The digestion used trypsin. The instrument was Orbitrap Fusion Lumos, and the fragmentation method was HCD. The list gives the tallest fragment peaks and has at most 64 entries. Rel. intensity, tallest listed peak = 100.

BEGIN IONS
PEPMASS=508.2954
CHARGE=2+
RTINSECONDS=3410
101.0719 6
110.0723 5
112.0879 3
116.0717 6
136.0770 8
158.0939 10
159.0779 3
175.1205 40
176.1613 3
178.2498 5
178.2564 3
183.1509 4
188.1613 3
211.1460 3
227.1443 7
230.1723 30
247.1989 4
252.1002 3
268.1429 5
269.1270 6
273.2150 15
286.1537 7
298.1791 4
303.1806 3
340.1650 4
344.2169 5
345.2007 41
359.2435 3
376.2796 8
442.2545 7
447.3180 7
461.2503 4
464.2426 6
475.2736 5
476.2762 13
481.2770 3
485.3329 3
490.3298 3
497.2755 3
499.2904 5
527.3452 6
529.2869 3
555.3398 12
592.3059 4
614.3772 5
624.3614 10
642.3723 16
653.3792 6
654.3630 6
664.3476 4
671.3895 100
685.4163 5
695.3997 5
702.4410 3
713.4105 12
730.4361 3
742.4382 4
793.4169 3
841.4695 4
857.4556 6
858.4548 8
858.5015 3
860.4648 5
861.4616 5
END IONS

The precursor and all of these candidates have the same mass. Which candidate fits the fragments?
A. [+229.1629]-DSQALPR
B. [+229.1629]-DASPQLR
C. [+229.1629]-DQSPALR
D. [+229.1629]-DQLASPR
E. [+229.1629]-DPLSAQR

Candidate E, [+229.1629]-DPLSAQR.

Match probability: 99%
What each peak is: 175.1205 = y1, 303.1806 = y2, 461.2503 = y4, 671.3895 = y6, 345.2007 = b1, 442.2545 = b2, 555.3398 = b3, 642.3723 = b4, 713.4105 = b5, 841.4695 = b6, 158.0939 = y1-NH3, 286.1537 = y2-NH3, 653.3792 = y6-H2O, 654.3630 = y6-NH3, 624.3614 = b4-H2O, 695.3997 = b5-H2O, 527.3452 = a3, 614.3772 = a4, 685.4163 = a5, 499.2904 = p-H2O^2, 159.0779 = internal SA, 183.1509 = internal PL-CO, 211.1460 = internal PL, 298.1791 = internal PLS, 497.2755 = internal PLSAQ, 101.0719 = Imm-Q, 112.0879 = Imm-R-NH3, 230.1723 = whole tag